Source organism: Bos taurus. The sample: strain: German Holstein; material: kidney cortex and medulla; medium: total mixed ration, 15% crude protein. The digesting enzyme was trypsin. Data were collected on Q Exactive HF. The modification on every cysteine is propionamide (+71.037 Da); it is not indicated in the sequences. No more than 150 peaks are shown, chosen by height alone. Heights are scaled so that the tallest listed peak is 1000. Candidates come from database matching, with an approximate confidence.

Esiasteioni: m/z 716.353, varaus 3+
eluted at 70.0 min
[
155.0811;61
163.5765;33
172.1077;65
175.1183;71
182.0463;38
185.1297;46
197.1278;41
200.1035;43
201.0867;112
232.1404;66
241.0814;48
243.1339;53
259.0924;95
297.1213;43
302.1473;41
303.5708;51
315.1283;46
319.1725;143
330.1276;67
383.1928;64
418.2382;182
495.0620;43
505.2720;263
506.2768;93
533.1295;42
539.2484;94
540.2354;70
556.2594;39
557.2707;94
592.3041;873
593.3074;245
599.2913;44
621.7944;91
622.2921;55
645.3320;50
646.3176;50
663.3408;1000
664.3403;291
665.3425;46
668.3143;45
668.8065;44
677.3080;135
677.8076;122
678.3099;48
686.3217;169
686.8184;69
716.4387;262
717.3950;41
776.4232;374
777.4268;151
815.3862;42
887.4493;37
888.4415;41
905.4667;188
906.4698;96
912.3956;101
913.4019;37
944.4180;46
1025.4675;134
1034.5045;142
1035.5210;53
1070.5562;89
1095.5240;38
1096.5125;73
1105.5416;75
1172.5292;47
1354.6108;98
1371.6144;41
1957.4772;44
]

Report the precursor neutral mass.
Subtract 1.00728 from the m/z and multiply the result by 3: 2146.037 Da.

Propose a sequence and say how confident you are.
QADLEKDELAEELASSVSGR
Estimated confidence: confident
Next best: none close

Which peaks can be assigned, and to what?
a2 = 172.1077, y1 = 175.1183, internal-LA = 185.1297, b2 = 200.1035, internal-AE = 201.0867, y2 = 232.1404, internal-EE-H2O = 241.0814, internal-LE = 243.1339, internal-EE = 259.0924, b3-H2O = 297.1213, y3-NH3 = 302.1473, b3 = 315.1283, y3 = 319.1725, internal-AEE = 330.1276, y4 = 418.2382, y5 = 505.2720, y5 M+1 = 506.2768, b5-H2O = 539.2484, b5-NH3 = 540.2354, b10²⁺ = 557.2707, y6 = 592.3041, y6 M+1 = 593.3074, b11²⁺ = 621.7944, b11²⁺ M+1 = 622.2921, y7-H2O = 645.3320, y7-NH3 = 646.3176, y7 = 663.3408, y7 M+1 = 664.3403, y7 M+2 = 665.3425, b6-NH3 = 668.3143, b12-H2O²⁺ = 677.3080, b12-H2O²⁺ M+1 = 677.8076, b12-H2O²⁺ M+2 = 678.3099, b12²⁺ = 686.3217, b12²⁺ M+1 = 686.8184, y8 = 776.4232, y8 M+1 = 777.4268, y9-H2O = 887.4493, y9-NH3 = 888.4415, y9 = 905.4667, y9 M+1 = 906.4698, b8-NH3 = 912.3956, b8-NH3 M+1 = 913.4019, b9-NH3 = 1025.4675, y10 = 1034.5045, b10-H2O = 1095.5240, b10-NH3 = 1096.5125, y11 = 1105.5416, b12-NH3 = 1354.6108, b12 = 1371.6144